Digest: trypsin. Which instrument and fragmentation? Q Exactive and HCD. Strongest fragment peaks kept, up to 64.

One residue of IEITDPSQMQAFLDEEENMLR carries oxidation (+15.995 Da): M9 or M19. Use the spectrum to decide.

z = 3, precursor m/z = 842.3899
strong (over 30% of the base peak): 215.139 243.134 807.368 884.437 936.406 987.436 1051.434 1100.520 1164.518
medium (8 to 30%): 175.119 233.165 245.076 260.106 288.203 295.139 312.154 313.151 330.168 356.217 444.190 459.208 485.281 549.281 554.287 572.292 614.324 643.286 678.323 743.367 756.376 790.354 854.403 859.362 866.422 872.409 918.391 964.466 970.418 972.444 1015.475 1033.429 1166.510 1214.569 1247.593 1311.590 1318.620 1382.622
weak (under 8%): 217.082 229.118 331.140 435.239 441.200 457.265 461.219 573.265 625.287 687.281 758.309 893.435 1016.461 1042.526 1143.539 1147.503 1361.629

The modification must be on M19, not on M9, to fit y6 at 807.368, y8 at 1051.434 and y9 at 1164.518. The modification is on M19: IEITDPSQMQAFLDEEENM[Oxidation]LR.

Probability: 0.99
Annotation:
243.134 b2
1051.434 y8
987.436 y8-CH4SO
215.139 a2
1164.518 y9
1100.520 y9-CH4SO
807.368 y6
936.406 y7
884.437 b8
872.409 y7-CH4SO
678.323 y5
1311.590 y10
1247.593 y10-CH4SO
549.281 y4
743.367 y6-CH4SO
313.151 internal PSQ
175.119 y1
1318.620 y11-CH4SO
643.286 internal PSQMQA
614.324 y5-CH4SO
572.292 b5
1214.569 b11
1382.622 y11
288.203 y2
260.106 internal QM
295.139 internal PSQ-H2O
356.217 b3
485.281 y4-CH4SO
330.168 internal ITD
444.190 internal PSQM
1015.475 b9
1033.429 y8-H2O
312.154 internal ITD-H2O
866.422 b8-H2O
918.391 y7-H2O
459.208 internal EITD
245.076 internal DE
756.376 b7
331.140 internal MQA
435.239 y3
1143.539 b10
457.265 b4
217.082 internal TD
229.118 internal LD
1361.629 b12